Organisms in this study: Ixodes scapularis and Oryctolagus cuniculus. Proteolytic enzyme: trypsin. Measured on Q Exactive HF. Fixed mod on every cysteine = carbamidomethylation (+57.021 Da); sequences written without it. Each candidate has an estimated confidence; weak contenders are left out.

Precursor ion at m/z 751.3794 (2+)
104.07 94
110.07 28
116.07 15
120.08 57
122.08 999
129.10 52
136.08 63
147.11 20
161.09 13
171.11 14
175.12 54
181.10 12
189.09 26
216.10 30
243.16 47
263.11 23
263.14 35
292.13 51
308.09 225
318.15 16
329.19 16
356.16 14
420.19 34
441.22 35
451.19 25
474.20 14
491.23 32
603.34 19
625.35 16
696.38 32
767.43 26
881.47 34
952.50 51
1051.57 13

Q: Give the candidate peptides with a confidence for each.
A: STFDVANAAAIHER - 99%

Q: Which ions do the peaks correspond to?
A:
m/z 120.08: F immonium
m/z 175.12: y1
m/z 952.50: y9
m/z 441.22: y3
m/z 881.47: y8
m/z 696.38: y6
m/z 110.07: H immonium
m/z 189.09: b2
m/z 767.43: y7
m/z 451.19: b4
m/z 318.15: b3-H2O
m/z 625.35: y5
m/z 161.09: a2
m/z 1051.57: y10

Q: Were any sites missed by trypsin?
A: The peptide contains none.